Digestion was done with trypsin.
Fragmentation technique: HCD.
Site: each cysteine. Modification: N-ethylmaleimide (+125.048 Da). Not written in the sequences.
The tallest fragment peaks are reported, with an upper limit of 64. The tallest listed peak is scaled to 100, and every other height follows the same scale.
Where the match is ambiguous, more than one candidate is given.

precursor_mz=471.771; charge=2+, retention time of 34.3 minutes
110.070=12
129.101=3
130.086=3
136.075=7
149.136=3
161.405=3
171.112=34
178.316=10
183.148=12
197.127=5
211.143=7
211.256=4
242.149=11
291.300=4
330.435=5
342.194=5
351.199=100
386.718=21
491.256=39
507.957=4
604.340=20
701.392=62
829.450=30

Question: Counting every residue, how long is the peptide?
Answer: 10 residues in total.

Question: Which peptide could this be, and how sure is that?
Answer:
1. LGAPLSSAAR 99%

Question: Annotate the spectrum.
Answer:
- y5, 491.26
- y6, 604.34
- y7, 701.39
- y7++, 351.20
- y8++, 386.72
- y9, 829.45
- b2, 171.11
- b3, 242.15
- y7-H2O++, 342.19
- int(PL-CO), 183.15
- int(PL), 211.14

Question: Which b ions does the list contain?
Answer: b2 and b3.

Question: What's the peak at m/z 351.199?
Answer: Peak m/z 351.199 -> y7++: the last 7 residues (PLSSAAR), charge 2+.